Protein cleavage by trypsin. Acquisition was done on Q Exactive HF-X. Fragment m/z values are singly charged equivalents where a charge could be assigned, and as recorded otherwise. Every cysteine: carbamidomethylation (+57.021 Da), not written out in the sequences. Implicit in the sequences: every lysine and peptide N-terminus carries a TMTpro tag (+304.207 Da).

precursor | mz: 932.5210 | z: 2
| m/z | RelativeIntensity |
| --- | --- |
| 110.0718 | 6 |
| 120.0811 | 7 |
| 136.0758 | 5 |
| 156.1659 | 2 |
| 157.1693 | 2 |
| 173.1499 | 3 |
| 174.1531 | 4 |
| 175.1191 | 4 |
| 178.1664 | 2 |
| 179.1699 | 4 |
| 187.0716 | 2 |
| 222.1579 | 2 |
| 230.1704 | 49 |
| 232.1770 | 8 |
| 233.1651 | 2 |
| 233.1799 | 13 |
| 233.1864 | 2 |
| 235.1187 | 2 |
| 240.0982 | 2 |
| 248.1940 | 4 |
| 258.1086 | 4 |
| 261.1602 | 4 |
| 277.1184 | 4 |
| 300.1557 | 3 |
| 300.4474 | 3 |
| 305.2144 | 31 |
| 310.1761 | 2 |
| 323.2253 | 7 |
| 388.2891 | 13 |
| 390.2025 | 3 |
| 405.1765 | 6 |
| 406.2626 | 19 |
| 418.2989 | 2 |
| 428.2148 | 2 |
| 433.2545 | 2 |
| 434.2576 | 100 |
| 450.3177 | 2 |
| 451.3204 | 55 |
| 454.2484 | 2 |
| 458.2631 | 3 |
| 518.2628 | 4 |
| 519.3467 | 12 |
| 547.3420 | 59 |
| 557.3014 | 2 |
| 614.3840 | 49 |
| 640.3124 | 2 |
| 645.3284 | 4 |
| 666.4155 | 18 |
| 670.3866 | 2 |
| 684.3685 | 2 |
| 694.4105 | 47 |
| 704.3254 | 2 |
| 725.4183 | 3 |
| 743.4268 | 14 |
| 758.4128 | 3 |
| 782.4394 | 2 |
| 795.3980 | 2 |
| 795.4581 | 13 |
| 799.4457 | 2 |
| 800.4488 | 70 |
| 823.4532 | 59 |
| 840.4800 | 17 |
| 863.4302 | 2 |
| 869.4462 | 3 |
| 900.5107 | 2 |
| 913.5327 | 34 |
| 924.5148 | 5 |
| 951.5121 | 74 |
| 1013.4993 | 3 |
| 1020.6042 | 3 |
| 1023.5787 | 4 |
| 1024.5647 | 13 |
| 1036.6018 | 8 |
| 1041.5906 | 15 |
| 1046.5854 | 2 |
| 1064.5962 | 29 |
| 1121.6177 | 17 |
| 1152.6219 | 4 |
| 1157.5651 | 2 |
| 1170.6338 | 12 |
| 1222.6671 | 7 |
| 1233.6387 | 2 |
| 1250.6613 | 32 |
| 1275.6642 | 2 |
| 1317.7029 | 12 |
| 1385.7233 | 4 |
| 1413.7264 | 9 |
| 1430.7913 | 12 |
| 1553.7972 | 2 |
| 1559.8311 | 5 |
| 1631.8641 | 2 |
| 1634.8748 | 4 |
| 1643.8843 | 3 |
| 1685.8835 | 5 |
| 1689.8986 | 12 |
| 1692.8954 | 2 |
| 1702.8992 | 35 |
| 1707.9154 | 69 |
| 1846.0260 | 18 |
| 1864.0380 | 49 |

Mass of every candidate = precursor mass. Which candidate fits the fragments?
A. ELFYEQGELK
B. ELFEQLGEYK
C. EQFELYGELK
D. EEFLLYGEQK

Choice B, ELFEQLGEYK. Match counts for b and y ions: 8 for A, 18 for B, 6 for C and 6 for D.

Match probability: 0.99
Peak identities:
451.3204 → y1
614.3840 → y2
743.4268 → y3
800.4488 → y4
913.5327 → y5
1041.5906 → y6
1170.6338 → y7
1317.7029 → y8
1430.7913 → y9
434.2576 → b1
547.3420 → b2
694.4105 → b3
823.4532 → b4
951.5121 → b5
1064.5962 → b6
1121.6177 → b7
1250.6613 → b8
1413.7264 → b9
725.4183 → y3-H2O
782.4394 → y4-H2O
1023.5787 → y6-H2O
1024.5647 → y6-NH3
1152.6219 → y7-H2O
1046.5854 → b6-H2O
1233.6387 → b8-NH3
406.2626 → a1
519.3467 → a2
666.4155 → a3
795.4581 → a4
1036.6018 → a6
1222.6671 → a8
1385.7233 → a9
1864.0380 → prec
187.0716 → int(GE)
233.1651 → int(LF-CO)
240.0982 → int(EQ-H2O)
258.1086 → int(EQ)
261.1602 → int(LF)
277.1184 → int(FE)
300.1557 → int(LGE)
390.2025 → int(LFE)
405.1765 → int(FEQ)
428.2148 → int(EQLG)
518.2628 → int(LFEQ)
120.0811 → Imm-F
136.0758 → Imm-Y
305.2144 → intact tag